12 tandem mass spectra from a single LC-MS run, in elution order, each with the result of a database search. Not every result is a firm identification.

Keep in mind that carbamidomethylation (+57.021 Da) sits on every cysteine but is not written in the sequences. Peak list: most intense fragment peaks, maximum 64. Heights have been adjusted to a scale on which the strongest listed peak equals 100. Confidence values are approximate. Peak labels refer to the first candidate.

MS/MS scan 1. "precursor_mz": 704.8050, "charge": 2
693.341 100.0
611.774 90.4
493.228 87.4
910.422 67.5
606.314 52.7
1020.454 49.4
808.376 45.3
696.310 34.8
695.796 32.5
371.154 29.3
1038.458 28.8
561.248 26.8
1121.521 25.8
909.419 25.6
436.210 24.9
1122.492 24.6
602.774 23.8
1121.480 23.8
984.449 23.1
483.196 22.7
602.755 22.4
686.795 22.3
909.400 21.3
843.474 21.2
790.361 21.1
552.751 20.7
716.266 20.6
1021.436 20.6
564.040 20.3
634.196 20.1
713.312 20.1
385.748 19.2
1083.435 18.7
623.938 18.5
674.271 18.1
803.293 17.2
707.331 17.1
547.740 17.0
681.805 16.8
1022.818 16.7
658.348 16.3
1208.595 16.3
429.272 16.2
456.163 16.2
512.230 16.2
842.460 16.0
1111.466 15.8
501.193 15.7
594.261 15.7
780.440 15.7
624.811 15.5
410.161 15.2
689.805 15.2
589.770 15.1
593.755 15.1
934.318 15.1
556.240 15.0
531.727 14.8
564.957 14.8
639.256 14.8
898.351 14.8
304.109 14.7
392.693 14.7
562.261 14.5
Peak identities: 436.210 (y4); 493.228 (y5 +G); 606.314 (y6 +L); 693.341 (y7 +S); 808.376 (y8 +D); 909.419 (y9 +T); 1038.458 (y10 +E); 1121.521 (y11 +T(-h2o)); 561.248 (y11++); 611.774 (y12++ +T); 371.154 (b4); 716.266 (b7 +ETD); 803.293 (b8 +S); 790.361 (y8-H2O); 1020.454 (y10-H2O); 1021.436 (y10-NH3); 552.751 (y11-NH3++); 602.774 (y12-H2O++); 695.796 (precursor-H2O++); 696.310 (precursor-NH3++); 304.109 (TDS internal)
Candidate: DATT(-h2o)ETDSLGSSSR (45%); else DATTE(-h2o)TDSLGSSSR (30%); else DAT(-h2o)TETDSLGSSSR (10%)

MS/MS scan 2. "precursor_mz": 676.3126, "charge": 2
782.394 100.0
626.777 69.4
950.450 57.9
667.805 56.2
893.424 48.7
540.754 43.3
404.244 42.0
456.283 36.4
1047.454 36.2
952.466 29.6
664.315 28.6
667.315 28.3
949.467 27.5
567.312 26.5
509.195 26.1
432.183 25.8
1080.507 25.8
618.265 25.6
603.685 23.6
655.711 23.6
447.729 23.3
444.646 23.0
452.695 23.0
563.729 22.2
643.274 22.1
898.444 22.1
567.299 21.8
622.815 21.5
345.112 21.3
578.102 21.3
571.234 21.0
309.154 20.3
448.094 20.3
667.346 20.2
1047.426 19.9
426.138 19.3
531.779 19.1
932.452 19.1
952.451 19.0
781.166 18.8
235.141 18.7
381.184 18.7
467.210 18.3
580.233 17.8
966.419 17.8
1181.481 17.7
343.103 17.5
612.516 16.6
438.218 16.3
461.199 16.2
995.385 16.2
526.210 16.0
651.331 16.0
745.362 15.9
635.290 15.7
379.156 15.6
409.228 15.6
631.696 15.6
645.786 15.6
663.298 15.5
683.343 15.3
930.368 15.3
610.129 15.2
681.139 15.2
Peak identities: 404.244 (y4); 567.312 (y5 +Y); 782.394 (y7 +TN); 893.424 (y8 +Q(-nh3)); 950.450 (y9 +G); 626.777 (y12++ +GNM); 1047.454 (b10); 664.315 (y6-NH3); 438.218 (y8-H2O++); 932.452 (y9-H2O); 467.210 (y9-NH3++); 618.265 (y12-NH3++); 930.368 (b9-H2O); 667.315 (precursor-H2O++); 667.805 (precursor-NH3++); 379.156 (TNY internal)
Candidate: VGNMGQ(-nh3)TNYVASK (65%); else VGNMGQTN(-nh3)YVASK (5%)

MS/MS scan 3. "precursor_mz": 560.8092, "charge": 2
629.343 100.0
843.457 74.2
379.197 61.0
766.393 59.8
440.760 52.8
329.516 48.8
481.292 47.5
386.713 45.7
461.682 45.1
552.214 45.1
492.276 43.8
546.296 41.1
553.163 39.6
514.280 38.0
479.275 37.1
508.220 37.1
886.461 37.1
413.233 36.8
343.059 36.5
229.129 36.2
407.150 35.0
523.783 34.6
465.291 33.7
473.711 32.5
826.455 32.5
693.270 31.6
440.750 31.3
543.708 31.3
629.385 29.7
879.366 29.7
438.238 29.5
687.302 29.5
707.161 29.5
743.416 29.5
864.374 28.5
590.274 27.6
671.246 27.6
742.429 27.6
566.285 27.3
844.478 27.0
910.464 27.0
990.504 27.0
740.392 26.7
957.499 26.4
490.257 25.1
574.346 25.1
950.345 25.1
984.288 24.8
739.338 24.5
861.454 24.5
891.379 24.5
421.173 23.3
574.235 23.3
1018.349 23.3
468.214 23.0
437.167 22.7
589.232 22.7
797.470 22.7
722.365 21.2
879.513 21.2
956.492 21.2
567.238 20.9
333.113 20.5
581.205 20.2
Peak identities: none
Candidate: unassigned

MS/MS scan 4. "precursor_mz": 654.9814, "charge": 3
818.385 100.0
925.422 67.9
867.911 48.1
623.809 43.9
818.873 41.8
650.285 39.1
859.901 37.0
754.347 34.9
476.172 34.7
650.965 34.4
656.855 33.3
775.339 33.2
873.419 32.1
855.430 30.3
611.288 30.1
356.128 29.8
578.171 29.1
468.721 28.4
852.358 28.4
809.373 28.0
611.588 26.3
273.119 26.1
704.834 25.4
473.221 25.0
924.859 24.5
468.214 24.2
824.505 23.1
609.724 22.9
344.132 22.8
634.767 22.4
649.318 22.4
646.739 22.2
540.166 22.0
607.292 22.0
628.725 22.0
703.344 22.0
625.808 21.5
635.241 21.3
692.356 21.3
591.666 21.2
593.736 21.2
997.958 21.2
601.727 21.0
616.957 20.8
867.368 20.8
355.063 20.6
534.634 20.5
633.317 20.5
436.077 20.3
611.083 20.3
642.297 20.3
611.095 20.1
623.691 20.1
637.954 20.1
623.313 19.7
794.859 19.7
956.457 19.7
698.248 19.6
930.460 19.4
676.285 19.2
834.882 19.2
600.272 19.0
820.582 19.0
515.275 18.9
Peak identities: 855.430 (y7); 754.347 (y13++); 818.385 (y15++ +GA); 867.911 (y16++ +V); 925.422 (y17++ +D); 809.373 (y15-H2O++)
Candidate: LDVGATEGHDLQ(deam)HISNQK (20%); else LDVGATEGHDLQHISNQ(deam)K (20%); else LDVGATEGHDLQHISN(deam)QK (20%)

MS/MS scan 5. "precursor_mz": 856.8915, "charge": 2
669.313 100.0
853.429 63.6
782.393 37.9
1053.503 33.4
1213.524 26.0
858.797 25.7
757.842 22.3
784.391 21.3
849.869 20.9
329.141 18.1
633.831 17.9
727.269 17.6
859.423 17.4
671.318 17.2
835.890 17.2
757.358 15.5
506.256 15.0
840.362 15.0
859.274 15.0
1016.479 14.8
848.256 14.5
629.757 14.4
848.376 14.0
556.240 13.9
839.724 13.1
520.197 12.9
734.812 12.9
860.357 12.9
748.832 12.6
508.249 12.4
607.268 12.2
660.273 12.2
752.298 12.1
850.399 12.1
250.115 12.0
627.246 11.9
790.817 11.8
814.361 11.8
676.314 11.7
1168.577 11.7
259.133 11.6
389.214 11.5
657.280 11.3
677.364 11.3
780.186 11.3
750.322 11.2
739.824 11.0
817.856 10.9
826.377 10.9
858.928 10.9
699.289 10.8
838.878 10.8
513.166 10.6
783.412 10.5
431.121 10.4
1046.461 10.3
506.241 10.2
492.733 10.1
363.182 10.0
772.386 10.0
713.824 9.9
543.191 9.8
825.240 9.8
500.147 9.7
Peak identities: 506.256 (y4); 669.313 (y5 +Y); 782.393 (y6 +L); 853.429 (y7 +A); 1053.503 (y9 +AE); 1213.524 (y10 +C); 607.268 (y10++); 329.141 (b3 +AEQ); 660.273 (b5 +K(carb)C); 860.357 (b7 +AE); 259.133 (y2-NH3); 848.376 (precursor-NH3++)
Candidate: AEQK(carb)CAEALYTETR (80%); else (carb)-AEQKCAEALYTETR (10%)

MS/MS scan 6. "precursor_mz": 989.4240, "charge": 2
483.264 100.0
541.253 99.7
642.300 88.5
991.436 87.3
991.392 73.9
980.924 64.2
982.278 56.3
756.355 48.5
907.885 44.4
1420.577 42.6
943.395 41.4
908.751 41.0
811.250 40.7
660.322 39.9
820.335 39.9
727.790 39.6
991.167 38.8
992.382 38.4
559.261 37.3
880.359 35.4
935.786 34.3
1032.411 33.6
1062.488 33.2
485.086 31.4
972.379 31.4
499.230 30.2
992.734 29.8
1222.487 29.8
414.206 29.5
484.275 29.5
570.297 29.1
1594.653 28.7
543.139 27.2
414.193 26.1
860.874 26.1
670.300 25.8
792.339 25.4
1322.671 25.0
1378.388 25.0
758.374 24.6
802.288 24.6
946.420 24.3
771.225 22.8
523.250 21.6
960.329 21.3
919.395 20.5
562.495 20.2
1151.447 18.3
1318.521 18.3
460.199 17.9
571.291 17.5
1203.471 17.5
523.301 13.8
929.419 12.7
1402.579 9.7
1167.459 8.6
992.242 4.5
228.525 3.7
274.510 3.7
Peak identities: 483.264 (y4); 570.297 (y5 +S); 1318.521 (y11); 860.874 (y15++); 460.199 (b4); 559.261 (b5 +V); 660.322 (b6 +T); 820.335 (b7 +C); 1222.487 (b11); 1402.579 (y12-NH3); 541.253 (b5-H2O); 642.300 (b6-H2O); 1032.411 (b9-H2O); 980.924 (precursor-NH3++)
Candidate: EQTTVTCTEN(deam)GWSPNPR (40%)

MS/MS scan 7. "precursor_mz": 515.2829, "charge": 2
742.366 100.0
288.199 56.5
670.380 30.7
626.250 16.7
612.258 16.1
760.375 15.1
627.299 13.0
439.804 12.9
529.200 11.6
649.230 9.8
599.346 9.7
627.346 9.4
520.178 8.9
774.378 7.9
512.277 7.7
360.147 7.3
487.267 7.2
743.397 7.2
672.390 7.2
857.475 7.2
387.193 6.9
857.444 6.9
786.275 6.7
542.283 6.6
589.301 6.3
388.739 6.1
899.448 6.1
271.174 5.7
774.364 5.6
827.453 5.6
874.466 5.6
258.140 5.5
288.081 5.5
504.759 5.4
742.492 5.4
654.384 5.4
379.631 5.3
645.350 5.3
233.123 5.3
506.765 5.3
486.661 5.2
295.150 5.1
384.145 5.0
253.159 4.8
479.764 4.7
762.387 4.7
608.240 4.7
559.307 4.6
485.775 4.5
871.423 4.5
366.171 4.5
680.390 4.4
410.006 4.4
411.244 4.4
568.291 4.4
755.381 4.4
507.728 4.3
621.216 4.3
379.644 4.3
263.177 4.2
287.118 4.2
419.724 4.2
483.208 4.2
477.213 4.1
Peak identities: 288.199 (y2 +LR); 645.350 (y5 +ELD); 760.375 (y6 +D); 742.366 (b6); 271.174 (y2-NH3); 899.448 (y7-NH3); 506.765 (precursor-NH3++)
Candidate: LRDELDLR (98%)
Precursor mass error: -9.9 ppm | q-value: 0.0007 | Termini: one end was not made by the enzyme | Order not fixed by the main ion series: L1-R2, E4-D6, L7-R8

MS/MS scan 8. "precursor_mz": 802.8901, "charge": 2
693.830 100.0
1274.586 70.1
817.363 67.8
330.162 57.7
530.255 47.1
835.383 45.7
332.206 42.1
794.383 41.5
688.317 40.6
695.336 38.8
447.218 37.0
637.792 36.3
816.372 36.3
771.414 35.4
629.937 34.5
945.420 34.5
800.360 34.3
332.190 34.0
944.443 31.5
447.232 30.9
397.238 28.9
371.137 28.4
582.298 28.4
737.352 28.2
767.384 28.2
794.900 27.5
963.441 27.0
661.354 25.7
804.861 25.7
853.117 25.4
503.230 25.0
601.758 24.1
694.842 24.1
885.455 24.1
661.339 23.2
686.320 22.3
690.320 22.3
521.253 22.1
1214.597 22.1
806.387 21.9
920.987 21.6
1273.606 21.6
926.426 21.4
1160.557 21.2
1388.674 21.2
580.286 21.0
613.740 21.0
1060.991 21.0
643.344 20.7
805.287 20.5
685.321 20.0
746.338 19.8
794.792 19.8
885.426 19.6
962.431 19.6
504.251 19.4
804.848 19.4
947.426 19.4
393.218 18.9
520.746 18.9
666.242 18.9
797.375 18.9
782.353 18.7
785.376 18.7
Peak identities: 816.372 (y8); 944.443 (y9 +Q); 1273.606 (y12 +DTL); 767.384 (y14++ +FL); 447.218 (b4); 661.354 (b6 +TL); 685.321 (y7-NH3); 926.426 (y9-H2O); 520.746 (y10-NH3++); 530.255 (b5-H2O); 643.344 (b6-H2O); 771.414 (b7-H2O); 885.455 (b8-H2O); 794.383 (precursor-NH3++)
Candidate: AFLDTLQNQAEASS(-h2o)K (10%); else AFLDTLQNQAEAS(-h2o)SK (10%); else AFLDTLQNQAE(-h2o)ASSK (5%)

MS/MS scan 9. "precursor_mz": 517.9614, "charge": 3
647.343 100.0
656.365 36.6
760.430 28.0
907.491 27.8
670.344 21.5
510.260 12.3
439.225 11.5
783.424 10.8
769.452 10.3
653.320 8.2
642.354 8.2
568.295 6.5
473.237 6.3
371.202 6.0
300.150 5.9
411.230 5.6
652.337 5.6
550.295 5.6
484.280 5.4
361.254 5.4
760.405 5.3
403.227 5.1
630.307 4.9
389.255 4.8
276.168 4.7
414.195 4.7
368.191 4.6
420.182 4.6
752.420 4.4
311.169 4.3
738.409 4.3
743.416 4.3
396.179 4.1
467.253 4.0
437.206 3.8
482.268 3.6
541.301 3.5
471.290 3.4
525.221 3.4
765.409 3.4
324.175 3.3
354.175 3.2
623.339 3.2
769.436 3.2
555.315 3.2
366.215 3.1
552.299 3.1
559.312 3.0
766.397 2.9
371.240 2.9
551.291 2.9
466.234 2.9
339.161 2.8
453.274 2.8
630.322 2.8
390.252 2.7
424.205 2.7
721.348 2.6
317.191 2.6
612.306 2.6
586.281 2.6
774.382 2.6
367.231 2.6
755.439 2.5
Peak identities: 403.227 (y4); 656.365 (y7 +GT(-h2o)L); 769.452 (y8 +I); 371.202 (b3 +KQN); 484.280 (b4 +L); 541.301 (b5 +G); 670.344 (b6 +E); 783.424 (b7 +L); 752.420 (y8-NH3); 354.175 (b3-NH3); 467.253 (b4-NH3); 652.337 (b6-H2O); 653.320 (b6-NH3); 765.409 (b7-H2O); 766.397 (b7-NH3); 623.339 (b12-H2O++); 642.354 (a6); 300.150 (LGE internal); 311.169 (T(-h2o)LN internal); 367.231 (LIGT(-h2o) internal); 368.191 (GT(-h2o)LN internal); 414.195 (NLGE internal)
Candidate: KQNLGELIGT(-h2o)LNAAK (85%)
Precursor mass error: -10.1 ppm | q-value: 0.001 | Order not fixed by the main ion series: K1-N3, G9-L11, N12-K15

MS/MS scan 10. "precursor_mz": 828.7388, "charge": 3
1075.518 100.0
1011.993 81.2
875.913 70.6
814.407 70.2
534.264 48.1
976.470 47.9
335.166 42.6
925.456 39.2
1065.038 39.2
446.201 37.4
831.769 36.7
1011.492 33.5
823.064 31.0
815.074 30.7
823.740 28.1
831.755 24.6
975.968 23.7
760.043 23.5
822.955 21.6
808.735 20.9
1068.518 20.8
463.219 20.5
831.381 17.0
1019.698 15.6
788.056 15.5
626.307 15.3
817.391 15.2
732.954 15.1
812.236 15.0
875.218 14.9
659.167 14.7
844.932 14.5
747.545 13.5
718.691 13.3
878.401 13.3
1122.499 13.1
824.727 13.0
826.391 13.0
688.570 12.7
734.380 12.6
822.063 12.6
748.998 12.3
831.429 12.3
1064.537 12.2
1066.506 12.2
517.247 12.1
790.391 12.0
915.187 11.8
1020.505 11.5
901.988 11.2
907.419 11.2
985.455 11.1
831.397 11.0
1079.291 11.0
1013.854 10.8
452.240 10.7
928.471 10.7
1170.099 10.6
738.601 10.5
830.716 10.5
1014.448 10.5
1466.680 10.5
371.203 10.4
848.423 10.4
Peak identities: 452.240 (y4); 875.913 (y16++); 925.456 (y17++ +V); 975.968 (y18++ +T); 1011.492 (y19++ +A); 1075.518 (y20++ +Q); 335.166 (b2 +YK(carb)); 463.219 (b3 +Q); 534.264 (b4 +A); 734.380 (b6 +TV); 1066.506 (y20-H2O++); 446.201 (b3-NH3); 517.247 (b4-NH3); 823.064 (precursor-NH3+++); 976.470 (y18++ 13C)
Candidate: YK(carb)QATVGDINTERPGMLDFTGK (30%); else (carb)-YKQATVGDINTERPGMLDFTGK (5%)

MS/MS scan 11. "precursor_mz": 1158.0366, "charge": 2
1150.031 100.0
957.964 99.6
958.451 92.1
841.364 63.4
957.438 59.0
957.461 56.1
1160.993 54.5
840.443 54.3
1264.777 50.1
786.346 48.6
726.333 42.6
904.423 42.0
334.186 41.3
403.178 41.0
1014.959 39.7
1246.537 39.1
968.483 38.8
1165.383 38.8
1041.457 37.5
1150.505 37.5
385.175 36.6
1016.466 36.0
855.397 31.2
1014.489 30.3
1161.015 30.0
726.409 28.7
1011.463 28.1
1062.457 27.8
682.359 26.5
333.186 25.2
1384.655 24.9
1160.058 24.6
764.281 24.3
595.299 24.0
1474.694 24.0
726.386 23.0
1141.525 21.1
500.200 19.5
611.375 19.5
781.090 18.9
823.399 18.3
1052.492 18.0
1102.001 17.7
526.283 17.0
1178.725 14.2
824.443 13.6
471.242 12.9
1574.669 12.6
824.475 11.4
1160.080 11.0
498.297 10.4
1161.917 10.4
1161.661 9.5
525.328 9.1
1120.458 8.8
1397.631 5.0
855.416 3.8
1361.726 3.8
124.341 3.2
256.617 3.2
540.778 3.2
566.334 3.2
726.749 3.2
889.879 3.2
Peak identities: 333.186 (y2 +WK); 726.333 (y5 +EYT); 841.364 (y6 +D); 1246.537 (y9 +QYN); 1014.489 (y16++); 403.178 (b4); 726.409 (b7 +PIL); 840.443 (b8 +N); 968.483 (b9 +Q); 1474.694 (b13); 786.346 (y12-H2O++); 385.175 (b4-H2O); 595.299 (b6-H2O); 823.399 (b8-NH3)
Candidate: SLSDPILNQTQYNDEYTWK (50%)

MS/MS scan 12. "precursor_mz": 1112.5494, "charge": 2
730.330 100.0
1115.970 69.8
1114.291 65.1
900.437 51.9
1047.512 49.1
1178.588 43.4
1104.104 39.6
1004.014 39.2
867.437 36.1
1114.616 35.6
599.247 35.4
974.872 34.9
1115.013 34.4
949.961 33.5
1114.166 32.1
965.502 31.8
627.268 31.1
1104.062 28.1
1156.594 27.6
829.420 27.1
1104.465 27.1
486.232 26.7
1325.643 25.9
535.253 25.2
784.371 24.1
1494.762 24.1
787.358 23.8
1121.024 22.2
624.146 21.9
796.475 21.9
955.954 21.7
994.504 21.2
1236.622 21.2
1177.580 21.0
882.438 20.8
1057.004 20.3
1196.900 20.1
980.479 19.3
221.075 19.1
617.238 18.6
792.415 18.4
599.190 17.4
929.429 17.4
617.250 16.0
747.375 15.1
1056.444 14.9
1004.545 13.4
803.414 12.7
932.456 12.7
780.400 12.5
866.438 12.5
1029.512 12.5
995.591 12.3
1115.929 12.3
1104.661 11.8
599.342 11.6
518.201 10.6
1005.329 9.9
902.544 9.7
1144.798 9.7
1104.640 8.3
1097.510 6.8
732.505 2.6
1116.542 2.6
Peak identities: 866.438 (y8); 965.502 (y9 +V); 1177.580 (y11 +PD); 1494.762 (y14 +GLF); 617.250 (b6); 730.330 (b7 +I); 787.358 (b8 +G); 900.437 (b9 +L); 1047.512 (b10 +F); 994.504 (y19-H2O++); 599.247 (b6-H2O); 882.438 (b9-H2O); 1029.512 (b10-H2O)
Candidate: AM(ox)PETAIGLFPDVGGGYFLPR (65%)

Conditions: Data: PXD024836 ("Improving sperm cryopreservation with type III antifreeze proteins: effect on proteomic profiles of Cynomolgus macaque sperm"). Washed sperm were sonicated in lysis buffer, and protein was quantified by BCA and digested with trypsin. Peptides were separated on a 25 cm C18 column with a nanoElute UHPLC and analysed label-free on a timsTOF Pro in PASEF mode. Conditions of this sample: organism: Macaca fascicularis; material: sperm. Protease: trypsin. The instrument used was timsTOF Pro.